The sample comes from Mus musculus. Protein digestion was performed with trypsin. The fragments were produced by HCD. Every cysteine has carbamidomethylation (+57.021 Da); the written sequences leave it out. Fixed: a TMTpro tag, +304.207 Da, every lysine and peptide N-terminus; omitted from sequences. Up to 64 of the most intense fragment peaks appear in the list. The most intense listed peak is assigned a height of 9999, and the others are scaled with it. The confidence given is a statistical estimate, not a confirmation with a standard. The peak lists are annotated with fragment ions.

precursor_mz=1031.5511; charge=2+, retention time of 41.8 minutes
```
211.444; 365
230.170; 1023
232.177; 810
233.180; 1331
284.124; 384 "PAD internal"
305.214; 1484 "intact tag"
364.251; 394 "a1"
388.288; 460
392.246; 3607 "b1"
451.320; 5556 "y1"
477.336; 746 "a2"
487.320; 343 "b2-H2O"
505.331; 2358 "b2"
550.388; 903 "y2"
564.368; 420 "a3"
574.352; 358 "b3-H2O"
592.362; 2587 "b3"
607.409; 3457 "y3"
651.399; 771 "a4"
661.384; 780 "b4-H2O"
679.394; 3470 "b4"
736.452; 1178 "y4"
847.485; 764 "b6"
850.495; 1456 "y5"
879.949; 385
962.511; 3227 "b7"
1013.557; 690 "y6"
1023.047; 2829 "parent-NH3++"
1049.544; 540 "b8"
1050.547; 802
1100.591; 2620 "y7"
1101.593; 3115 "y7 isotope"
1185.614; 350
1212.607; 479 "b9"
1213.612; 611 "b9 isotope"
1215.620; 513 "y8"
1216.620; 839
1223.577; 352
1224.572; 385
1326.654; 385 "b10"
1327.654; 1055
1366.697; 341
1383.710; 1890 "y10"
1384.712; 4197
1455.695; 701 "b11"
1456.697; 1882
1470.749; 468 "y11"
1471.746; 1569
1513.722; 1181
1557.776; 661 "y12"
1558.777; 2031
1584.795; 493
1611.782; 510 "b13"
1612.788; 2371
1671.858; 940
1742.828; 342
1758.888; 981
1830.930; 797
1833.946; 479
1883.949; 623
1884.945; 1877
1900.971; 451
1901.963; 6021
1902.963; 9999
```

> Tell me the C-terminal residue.
Lysine [K].

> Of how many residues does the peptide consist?
Its length is 14 residues.

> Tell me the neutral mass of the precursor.
Result 2061.088 Da; calc: (m/z − 1.00728) × 2.

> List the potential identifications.
* SISSPADSYNEGVK (almost certain)

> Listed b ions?
b1, b2, b3, b4, b6, b7, b8, b9, b10, b11 and b13.

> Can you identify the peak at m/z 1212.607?
The peak at m/z 1212.607 comes from b9, that is, the first 9 residues (SISSPADSY), charge 1+.

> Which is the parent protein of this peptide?
Focal adhesion kinase 1 (Ptk2, P34152), residues 890 to 903.

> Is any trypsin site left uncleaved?
None.